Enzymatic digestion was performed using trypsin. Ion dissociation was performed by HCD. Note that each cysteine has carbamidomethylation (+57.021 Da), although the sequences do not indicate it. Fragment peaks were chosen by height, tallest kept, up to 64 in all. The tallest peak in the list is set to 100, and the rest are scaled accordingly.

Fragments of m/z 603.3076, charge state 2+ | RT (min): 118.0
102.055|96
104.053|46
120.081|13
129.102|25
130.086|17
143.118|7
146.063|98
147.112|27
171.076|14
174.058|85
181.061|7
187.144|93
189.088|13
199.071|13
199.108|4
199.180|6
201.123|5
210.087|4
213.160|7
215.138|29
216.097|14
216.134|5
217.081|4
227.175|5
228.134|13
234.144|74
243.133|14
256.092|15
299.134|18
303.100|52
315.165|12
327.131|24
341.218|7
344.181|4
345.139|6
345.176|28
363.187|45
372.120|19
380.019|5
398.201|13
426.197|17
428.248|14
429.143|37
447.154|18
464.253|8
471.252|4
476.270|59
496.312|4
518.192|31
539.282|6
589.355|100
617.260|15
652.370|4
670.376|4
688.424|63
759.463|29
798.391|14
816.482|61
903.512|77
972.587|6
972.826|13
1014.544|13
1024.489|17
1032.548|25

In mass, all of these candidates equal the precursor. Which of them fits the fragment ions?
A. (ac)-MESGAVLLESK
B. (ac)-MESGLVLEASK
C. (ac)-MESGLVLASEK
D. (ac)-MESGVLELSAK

(ac)-MESGAVLLESK, choice A. Totals of matched b and y ions: 15 for A, 9 for B, 9 for C and 8 for D.

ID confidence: 99%
Assigned peaks:
147.112,y1
234.144,y2
363.187,y3
476.270,y4
589.355,y5
688.424,y6
759.463,y7
816.482,y8
903.512,y9
1032.548,y10
174.058,b1
303.100,b2
447.154,b4
518.192,b5
617.260,b6
129.102,y1-H2O
130.086,y1-NH3
216.134,y2-H2O
345.176,y3-H2O
1014.544,y10-H2O
372.120,b3-H2O
429.143,b4-H2O
146.063,a1
189.088,internal ES-CO
199.071,internal ES-H2O
199.180,internal LL-CO
213.160,internal VL
215.138,internal LE-CO
216.097,internal SGA
217.081,internal ES
227.175,internal LL
228.134,internal GAV
243.133,internal LE
315.165,internal SGAV
341.218,internal GAVL
345.139,internal ESGA
102.055,Imm-E
104.053,Imm-M